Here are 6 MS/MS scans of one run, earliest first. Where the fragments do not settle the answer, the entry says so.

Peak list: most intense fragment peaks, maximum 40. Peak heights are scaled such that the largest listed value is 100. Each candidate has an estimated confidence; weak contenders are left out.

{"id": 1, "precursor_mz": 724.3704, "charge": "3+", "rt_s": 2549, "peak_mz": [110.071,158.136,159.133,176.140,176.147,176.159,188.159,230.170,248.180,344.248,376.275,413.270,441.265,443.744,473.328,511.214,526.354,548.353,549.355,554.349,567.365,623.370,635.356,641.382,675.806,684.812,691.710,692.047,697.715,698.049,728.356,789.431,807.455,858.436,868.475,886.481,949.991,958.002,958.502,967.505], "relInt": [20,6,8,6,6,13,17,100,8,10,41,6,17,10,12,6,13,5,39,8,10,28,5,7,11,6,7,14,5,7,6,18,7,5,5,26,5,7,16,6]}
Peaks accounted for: 376.275 [y(1)], 635.356 [y(4)], 789.431 [y(6)], 886.481 [y(7)], 443.744 [y(7)^2], 441.265 [b(2)], 554.349 [b(3)], 641.382 [b(4)], 868.475 [y(7)-H2O], 623.370 [b(4)-H2O], 807.455 [b(6)-H3PO4], 413.270 [a(2)], 526.354 [a(3)], 691.710 [prec-H3PO4^3], 511.214 [PPGGSD internal], 110.071 [immonium H], 230.170 [whole tag], 692.047 [prec-H3PO4^3+i]
Sequence: [TMT6plex]-PNISPS[Phospho]HSRPPGGSDK[TMT6plex]
P(correct): 0.50
Close rivals: [TMT6plex]-PNIS[Phospho]PSHSRPPGGSDK[TMT6plex] (0.25); [TMT6plex]-PNISPSHS[Phospho]RPPGGSDK[TMT6plex] (0.20)
Precursor neutral mass: 2170.089 Da

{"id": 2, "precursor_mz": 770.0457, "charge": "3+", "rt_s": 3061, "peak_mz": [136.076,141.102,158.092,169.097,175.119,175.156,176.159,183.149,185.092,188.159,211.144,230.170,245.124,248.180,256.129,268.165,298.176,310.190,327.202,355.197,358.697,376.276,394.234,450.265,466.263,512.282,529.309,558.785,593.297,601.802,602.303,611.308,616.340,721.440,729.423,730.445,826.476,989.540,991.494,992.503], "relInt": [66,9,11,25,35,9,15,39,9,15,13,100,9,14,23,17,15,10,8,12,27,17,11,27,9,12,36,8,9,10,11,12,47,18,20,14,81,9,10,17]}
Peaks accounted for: 175.119 [y(1)], 529.309 [y(5)], 616.340 [y(6)], 729.423 [y(7)], 826.476 [y(8)], 989.540 [y(9)], 158.092 [y(1)-NH3], 245.124 [y(2)-NH3], 512.282 [y(5)-NH3], 358.697 [b(5)-H3PO4^2], 141.102 [PA-CO internal], 169.097 [PA internal], 183.149 [PI-CO internal], 185.092 [SP internal], 211.144 [PI internal], 256.129 [SPA internal], 268.165 [PAV internal], 298.176 [PIS internal], 355.197 [SPAV internal], 466.263 [PISPA internal], 136.076 [immonium Y], 230.170 [whole tag]
Sequence: [TMT6plex]-SRSSS[Phospho]VGSSSSYPISPAVSR as its M+1 isotope
P(correct): 0.35
Close rivals: [TMT6plex]-SRSS[Phospho]SVGSSSSYPISPAVSR as its M+1 isotope (0.20); [TMT6plex]-SRS[Phospho]SSVGSSSSYPISPAVSR as its M+1 isotope (0.15); [TMT6plex]-S[Phospho]RSSSVGSSSSYPISPAVSR as its M+1 isotope (0.15); none of these (0.15)
Precursor neutral mass: 2307.115 Da (M+1 peak)

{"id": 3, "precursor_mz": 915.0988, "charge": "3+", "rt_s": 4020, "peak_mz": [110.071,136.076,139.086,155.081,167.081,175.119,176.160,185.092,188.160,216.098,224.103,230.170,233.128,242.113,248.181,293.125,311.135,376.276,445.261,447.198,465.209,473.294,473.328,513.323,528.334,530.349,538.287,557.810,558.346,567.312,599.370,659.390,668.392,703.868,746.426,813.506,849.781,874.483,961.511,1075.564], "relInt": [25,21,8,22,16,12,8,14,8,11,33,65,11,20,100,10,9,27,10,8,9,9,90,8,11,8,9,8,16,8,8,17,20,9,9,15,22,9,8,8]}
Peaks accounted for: none made
Sequence: none found
Precursor neutral mass: 2742.275 Da

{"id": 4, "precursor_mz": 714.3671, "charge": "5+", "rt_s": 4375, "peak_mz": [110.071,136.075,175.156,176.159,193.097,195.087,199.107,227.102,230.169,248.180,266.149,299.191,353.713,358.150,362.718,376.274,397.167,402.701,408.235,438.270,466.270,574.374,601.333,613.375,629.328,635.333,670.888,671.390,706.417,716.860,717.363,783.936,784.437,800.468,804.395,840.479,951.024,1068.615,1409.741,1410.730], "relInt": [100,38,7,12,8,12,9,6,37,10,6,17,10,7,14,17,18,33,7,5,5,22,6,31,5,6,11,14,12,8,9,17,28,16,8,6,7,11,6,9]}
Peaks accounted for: 376.274 [y(1)], 574.374 [y(3)], 800.468 [y(5)], 613.375 [y(9)^2], 670.888 [y(10)^2], 783.936 [y(12)^2], 840.479 [y(13)^2], 397.167 [b(1)], 804.395 [b(5)-H2O], 362.718 [b(5)-H3PO4^2], 402.701 [b(5)-H2O^2], 635.333 [b(10)-H2O^2], 716.860 [b(11)-H3PO4^2], 195.087 [HG internal], 199.107 [TP internal], 227.102 [PE internal], 266.149 [PPA internal], 358.150 [HGY internal], 110.071 [immonium H], 136.075 [immonium Y], 230.169 [whole tag], 671.390 [y(10)^2+i], 717.363 [b(11)-H3PO4^2+i], 784.437 [y(12)^2+i]
Sequence: [TMT6plex]-S[Phospho]PARTPPASLY[Phospho]HGYLPEN[Deamidated]GVLRPEPTK[TMT6plex] as its M+1 isotope
P(correct): 0.80
Close rivals: [TMT6plex]-S[Phospho]PART[Phospho]PPASLYHGYLPENGVLRPEPTK[TMT6plex] as its M+2 isotope (0.10)
Precursor neutral mass: 3566.799 Da (M+1 peak)

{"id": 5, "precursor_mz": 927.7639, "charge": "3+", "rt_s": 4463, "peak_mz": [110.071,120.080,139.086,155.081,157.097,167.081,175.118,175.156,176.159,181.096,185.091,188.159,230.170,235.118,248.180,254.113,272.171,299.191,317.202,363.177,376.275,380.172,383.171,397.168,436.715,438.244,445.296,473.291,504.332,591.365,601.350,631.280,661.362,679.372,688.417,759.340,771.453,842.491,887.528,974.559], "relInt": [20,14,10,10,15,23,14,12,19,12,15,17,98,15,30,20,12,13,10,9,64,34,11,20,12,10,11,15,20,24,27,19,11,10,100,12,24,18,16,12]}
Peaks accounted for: 376.275 [y(1)], 504.332 [y(2)], 591.365 [y(3)], 688.417 [y(4)], 397.168 [b(1)], 631.280 [b(3)], 759.340 [b(4)], 380.172 [b(4)^2], 436.715 [b(5)^2], 771.453 [y(5)-H3PO4], 842.491 [y(6)-H3PO4], 661.362 [b(4)-H3PO4], 887.528 [b(6)-H3PO4], 974.559 [b(7)-H3PO4], 157.097 [SP-CO internal], 167.081 [SP-H2O internal], 185.091 [SP internal], 235.118 [PH internal], 363.177 [PHQ internal], 110.071 [immonium H], 120.080 [immonium F], 230.170 [whole tag]
Sequence: [TMT6plex]-S[Phospho]PHQLLSPSSFS[Phospho]PSAT[Phospho]PSQK[TMT6plex]
P(correct): 0.50
Close rivals: [TMT6plex]-S[Phospho]PHQLLSPSSFSPS[Phospho]AT[Phospho]PSQK[TMT6plex] (0.15); [TMT6plex]-S[Phospho]PHQLLSPS[Phospho]SFSPSAT[Phospho]PSQK[TMT6plex] (0.15); [TMT6plex]-S[Phospho]PHQLLSPSS[Phospho]FSPSAT[Phospho]PSQK[TMT6plex] (0.15)
Precursor neutral mass: 2780.270 Da

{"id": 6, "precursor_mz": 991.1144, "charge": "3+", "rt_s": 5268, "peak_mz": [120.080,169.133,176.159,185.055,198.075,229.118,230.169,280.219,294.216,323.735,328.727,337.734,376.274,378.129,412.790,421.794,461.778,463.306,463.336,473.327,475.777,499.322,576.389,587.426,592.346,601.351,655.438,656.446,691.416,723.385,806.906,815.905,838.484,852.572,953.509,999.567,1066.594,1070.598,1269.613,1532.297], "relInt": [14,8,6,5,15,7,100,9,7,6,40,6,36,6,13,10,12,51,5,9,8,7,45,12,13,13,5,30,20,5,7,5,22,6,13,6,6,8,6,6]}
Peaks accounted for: 376.274 [y(1)], 463.306 [y(2)], 576.389 [y(3)], 691.416 [y(4)], 838.484 [y(5)], 953.509 [y(6)], 1066.594 [y(7)], 587.426 [b(1)], 294.216 [b(1)^2], 475.777 [b(4)^2], 656.446 [b(2)-H3PO4], 328.727 [b(2)-H3PO4^2], 852.572 [b(4)-H3PO4], 229.118 [DL internal], 378.129 [DFD internal], 120.080 [immonium F], 230.169 [whole tag]
Sequence: [TMT6plex]-K[TMT6plex]S[Phospho]PVFS[Phospho]DEDS[Phospho]DLDFDISK[TMT6plex]
P(correct): 0.98
Close rivals: -
Mass error: +0.5 ppm
Precursor neutral mass: 2970.321 Da

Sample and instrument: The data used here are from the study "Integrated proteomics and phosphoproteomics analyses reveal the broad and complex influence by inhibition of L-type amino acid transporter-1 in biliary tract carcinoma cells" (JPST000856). The sample was sourced from Homo sapiens. Four biliary tract cancer cell lines were treated with the LAT1-specific inhibitor JPH203 to examine changes in protein expression and phosphorylation signalling. Treated and control samples of each cell line were labelled with tandem mass tags and analysed as whole proteome and as IMAC-enriched phosphoproteome, each labelled set split into several fractions. Recorded for this sample: strain: KKU-100; material: biliary tract cancer cells; extract: IMAC phosphopeptide enrichment. Digested with trypsin. Acquired on Q Exactive.